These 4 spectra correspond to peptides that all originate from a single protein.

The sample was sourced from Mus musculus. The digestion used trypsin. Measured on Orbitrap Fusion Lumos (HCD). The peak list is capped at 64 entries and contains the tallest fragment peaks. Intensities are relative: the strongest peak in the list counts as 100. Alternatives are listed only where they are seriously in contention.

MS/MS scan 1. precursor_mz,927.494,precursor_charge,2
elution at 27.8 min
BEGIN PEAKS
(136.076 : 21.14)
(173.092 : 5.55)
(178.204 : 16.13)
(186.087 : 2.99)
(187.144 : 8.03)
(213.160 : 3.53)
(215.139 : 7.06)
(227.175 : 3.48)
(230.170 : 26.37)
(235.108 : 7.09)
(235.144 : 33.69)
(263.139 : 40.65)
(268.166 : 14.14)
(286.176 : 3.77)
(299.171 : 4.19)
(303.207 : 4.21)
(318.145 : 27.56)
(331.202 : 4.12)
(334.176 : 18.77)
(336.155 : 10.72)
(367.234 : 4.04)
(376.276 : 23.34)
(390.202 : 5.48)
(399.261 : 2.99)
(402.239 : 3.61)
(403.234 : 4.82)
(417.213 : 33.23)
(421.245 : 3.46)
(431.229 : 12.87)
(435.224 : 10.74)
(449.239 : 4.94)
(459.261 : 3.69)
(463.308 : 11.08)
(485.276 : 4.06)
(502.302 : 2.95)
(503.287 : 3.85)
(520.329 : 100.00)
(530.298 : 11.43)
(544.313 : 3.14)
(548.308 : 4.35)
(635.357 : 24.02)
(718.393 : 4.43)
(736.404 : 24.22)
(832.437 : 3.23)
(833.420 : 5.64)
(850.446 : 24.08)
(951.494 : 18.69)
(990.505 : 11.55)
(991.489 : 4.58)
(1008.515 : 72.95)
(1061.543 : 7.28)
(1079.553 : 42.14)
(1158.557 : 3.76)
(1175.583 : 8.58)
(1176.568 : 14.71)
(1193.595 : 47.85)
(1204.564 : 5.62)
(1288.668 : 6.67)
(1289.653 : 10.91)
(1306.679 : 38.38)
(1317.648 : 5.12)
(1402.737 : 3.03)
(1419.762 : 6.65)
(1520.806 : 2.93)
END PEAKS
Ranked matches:
#1 VYATILNAGTNTDGSK[TMT6plex] (99%)
Peak assignments: 520.33 y3; 1008.52 y8; 1193.60 y10; 1079.55 y9; 263.14 b2; 1306.68 y11; 235.14 a2; 417.21 b4-H2O; 318.15 int. YAT-H2O; 230.17 tag ion; 736.40 y5; 850.45 y6; 635.36 y4; 376.28 y1; 136.08 immonium Y; 334.18 b3; 951.49 y7; 1176.57 y10-NH3; 268.17 int. ATI-H2O; 990.51 y8-H2O; 530.30 b5-H2O; 463.31 y2; 1289.65 y11-NH3; 435.22 b4; 336.16 int. YAT; 1175.58 y10-H2O; 187.14 int. TI-CO; 1061.54 y9-H2O; 235.11 int. YA; 215.14 int. TI; 1288.67 y11-H2O; 1419.76 y12; 833.42 y6-NH3; 173.09 int. AT; 449.24 int. YATI; 991.49 y8-NH3; 718.39 y5-H2O; 548.31 b5; 299.17 int. LNA; 286.18 int. ATI; 227.18 int. IL; 832.44 y6-H2O; 1402.74 y12-NH3; 186.09 int. NA; 399.26 int. ATIL; 1520.81 y13

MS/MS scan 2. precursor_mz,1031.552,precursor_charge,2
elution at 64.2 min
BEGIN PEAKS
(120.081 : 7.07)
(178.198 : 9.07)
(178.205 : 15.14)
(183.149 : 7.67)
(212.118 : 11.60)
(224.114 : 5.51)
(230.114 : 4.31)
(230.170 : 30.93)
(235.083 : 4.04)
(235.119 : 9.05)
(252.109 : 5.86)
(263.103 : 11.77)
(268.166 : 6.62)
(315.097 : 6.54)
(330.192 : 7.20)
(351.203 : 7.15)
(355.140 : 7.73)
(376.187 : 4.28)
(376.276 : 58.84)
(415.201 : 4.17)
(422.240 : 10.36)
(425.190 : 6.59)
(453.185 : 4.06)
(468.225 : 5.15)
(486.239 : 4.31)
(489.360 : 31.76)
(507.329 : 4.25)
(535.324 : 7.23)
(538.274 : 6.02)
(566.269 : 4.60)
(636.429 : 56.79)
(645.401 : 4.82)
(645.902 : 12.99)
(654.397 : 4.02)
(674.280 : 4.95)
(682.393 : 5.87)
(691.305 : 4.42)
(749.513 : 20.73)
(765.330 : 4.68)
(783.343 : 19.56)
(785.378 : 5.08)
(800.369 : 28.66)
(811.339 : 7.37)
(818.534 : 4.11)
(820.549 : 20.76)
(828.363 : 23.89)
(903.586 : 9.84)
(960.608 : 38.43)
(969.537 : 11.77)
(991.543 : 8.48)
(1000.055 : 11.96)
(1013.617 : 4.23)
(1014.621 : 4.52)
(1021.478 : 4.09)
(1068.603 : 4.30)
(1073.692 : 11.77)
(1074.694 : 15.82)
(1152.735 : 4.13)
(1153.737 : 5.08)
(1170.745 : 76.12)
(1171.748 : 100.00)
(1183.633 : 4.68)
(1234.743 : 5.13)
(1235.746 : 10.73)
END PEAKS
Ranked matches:
#1 FDLSNNHPLGM[Oxidation]AIFLK[TMT6plex] (98%)
Peak assignments: 1171.75 y9-CH4SO isotope; 1170.75 y9-CH4SO; 376.28 y1; 636.43 y3; 960.61 y7-CH4SO; 489.36 y2; 230.17 tag ion; 800.37 a7; 828.36 b7; 820.55 y5; 749.51 y4; 263.10 b2; 1073.69 y8-CH4SO; 903.59 y6-CH4SO; 811.34 b7-NH3; 120.08 immonium F; 268.17 int. PLG; 1234.74 y9; 674.28 b6-NH3; 691.31 b6; 486.24 int. PLGM[Oxidation]A; 376.19 b3; 415.20 int. PLGM[Oxidation]; 1021.48 b9-NH3; 453.19 int. SNNH

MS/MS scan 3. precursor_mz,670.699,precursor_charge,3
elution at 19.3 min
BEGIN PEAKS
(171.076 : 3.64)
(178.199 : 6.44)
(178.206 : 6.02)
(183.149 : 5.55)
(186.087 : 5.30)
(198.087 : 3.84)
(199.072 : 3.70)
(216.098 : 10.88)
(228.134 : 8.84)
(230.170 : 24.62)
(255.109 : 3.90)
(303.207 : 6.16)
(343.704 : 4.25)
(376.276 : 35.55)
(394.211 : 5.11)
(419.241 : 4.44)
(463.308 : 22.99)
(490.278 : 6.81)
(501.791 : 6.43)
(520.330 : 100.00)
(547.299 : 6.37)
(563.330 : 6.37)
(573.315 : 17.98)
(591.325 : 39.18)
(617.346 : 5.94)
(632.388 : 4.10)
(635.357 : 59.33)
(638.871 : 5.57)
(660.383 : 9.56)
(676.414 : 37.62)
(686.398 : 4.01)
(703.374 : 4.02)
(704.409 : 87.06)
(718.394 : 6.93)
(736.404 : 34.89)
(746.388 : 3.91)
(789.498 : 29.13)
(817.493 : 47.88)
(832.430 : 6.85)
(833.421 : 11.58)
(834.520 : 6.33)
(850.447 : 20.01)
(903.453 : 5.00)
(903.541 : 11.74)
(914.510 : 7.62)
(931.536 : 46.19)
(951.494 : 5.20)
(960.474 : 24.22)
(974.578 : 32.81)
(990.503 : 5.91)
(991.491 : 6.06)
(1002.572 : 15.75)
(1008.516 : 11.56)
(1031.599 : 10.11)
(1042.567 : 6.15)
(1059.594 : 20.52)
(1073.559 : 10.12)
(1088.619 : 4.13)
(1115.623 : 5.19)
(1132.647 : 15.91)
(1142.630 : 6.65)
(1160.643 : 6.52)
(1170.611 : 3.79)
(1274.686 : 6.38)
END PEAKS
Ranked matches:
#1 RVYATILNAGTNTDGSK[TMT6plex] (99%)
Peak assignments: 520.33 y3; 704.41 b6; 635.36 y4; 817.49 b7; 931.54 b8; 591.33 b5; 676.41 a6; 376.28 y1; 736.40 y5; 974.58 a9; 789.50 a7; 230.17 tag ion; 463.31 y2; 1059.59 b10; 850.45 y6; 573.32 b5-H2O; 1132.65 a11; 1002.57 b9; 903.54 a8; 833.42 y6-NH3; 1008.52 y8; 216.10 int. TN; 1031.60 a10; 228.13 int. LN; 914.51 b8-NH3; 718.39 y5-H2O; 832.43 y6-H2O; 490.28 b4; 1142.63 b11-H2O; 1160.64 b11; 501.79 b9++; 1274.69 b12; 563.33 a5; 1042.57 b10-NH3; 991.49 y8-NH3; 617.35 y4-H2O; 990.50 y8-H2O; 186.09 int. NA; 951.49 y7; 419.24 b3; 343.70 b6-H2O++; 686.40 b6-H2O; 198.09 int. TN-H2O

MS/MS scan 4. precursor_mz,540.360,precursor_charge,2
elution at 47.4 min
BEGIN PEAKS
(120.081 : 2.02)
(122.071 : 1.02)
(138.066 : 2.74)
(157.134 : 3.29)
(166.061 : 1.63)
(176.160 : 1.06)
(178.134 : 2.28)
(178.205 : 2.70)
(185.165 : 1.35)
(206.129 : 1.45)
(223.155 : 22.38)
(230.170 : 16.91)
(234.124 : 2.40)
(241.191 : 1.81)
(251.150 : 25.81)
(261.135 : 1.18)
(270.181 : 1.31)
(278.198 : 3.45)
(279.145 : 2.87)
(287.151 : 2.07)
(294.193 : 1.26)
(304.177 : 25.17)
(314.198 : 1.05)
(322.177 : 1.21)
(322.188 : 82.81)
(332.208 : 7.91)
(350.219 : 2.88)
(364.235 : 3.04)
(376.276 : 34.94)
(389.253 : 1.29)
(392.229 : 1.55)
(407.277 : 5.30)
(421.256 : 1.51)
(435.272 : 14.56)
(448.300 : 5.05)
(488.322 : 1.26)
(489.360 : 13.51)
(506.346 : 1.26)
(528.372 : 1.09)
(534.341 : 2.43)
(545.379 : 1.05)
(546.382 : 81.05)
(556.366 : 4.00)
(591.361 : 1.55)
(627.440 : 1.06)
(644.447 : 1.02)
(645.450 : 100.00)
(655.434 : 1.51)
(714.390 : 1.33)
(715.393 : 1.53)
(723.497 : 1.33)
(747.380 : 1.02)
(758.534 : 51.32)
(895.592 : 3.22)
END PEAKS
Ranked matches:
#1 ALHLVGLK[TMT6plex] (99%)
Peak assignments: 645.45 y4; 322.19 b3; 546.38 y3; 758.53 y5; 376.28 y1; 251.15 int. LH; 304.18 b3-H2O; 223.16 int. LH-CO; 230.17 tag ion; 435.27 b4; 489.36 y2; 407.28 a4; 448.30 y6++; 157.13 a2; 895.59 y6; 364.24 int. LHL; 350.22 int. HLV; 534.34 b5; 591.36 b6; 270.18 int. LVG; 506.35 a5; 294.19 a3; 528.37 y3-H2O; 627.44 y4-H2O

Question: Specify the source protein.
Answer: Fatty acid synthase (Fasn, P19096).